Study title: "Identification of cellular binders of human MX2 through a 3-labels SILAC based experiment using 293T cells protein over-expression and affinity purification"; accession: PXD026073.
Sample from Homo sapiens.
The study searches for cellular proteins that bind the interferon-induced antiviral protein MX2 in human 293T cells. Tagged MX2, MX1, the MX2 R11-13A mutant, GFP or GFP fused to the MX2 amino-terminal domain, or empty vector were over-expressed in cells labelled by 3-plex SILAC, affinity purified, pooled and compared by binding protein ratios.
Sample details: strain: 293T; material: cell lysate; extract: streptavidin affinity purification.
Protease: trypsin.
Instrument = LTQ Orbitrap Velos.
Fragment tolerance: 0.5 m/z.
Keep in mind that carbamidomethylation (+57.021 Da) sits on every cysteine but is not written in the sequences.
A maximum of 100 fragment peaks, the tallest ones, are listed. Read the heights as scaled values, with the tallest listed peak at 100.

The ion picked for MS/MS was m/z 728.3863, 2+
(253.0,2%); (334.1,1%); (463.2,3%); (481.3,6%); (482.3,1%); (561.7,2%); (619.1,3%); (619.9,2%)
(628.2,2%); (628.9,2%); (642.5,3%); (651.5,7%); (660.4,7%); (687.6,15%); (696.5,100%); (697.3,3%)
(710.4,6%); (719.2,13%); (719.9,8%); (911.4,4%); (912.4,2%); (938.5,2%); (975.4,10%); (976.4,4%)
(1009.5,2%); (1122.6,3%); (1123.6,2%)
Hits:
- WM[Oxidation]LAGR[Label:13C(6)15N(4)]PHPTQK[Label:13C(6)15N(2)] | highly likely
Elemental formula: C52[13C]12H100N14[15N]6O16S | Calculated monoisotopic mass: 1454.7572 Da | Matched intensity: 26% | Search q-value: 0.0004 | From protein: Acetyl-CoA carboxylase 1 (ACACA, Q13085) | Protein positions: 1936-1947
Interpreted peaks: y_4 481.3 | y_8 938.5 | y_9 1009.5 | y_10 1122.6 | b_2 334.1 | b_8 975.4 | b_11^2 651.5 | y_4-18 463.2 | precursor-18^2 719.2 | y_4 M+1 482.3 | b_8 M+1 976.4 | y_10 M+1 1123.6